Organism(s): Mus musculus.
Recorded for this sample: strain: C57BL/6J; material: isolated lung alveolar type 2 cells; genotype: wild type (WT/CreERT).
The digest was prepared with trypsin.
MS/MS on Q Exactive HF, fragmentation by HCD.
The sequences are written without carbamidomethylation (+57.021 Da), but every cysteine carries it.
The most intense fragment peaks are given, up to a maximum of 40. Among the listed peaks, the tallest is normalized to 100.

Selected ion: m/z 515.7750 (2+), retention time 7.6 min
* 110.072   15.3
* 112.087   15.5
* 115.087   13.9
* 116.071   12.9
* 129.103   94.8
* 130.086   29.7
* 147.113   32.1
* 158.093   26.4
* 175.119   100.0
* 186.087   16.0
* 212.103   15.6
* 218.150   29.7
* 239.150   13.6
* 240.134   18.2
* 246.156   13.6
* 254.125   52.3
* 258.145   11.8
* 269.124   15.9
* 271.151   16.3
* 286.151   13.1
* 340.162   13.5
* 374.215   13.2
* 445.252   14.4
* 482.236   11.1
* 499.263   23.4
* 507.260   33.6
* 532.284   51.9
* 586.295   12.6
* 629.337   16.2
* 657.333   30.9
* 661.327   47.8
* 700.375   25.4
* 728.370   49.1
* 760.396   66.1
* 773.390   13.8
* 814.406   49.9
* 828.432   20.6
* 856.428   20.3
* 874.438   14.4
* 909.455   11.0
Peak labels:
175.119: y_1 +R
374.215: y_3 +AQ
445.252: y_4 +A
532.284: y_5 +S
661.327: y_6 +E
760.396: y_7 +V
271.151: b_2 +NR
499.263: b_4 +VE
586.295: b_5 +S
657.333: b_6 +A
728.370: b_7 +A
856.428: b_8 +Q
158.093: y_1-17
286.151: y_2-17
254.125: b_2-17
482.236: b_4-17
629.337: a_6
700.375: a_7
828.432: a_8
507.260: precursor-17^2
112.087: imm(R-17)
Assignment: NRVESAAQR [very high]
Theoretical neutral mass: 1029.5316 Da
Precursor mass error: +3.8 ppm
Explained intensity: 60%
Bond coverage: 7 of 8
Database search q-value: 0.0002
From protein: Rap1 GTPase-activating protein 1 (Rap1gap, A2ALS5)
Location: 550-558
Protein's organism: Mus musculus
Measured neutral mass: 1029.535 Da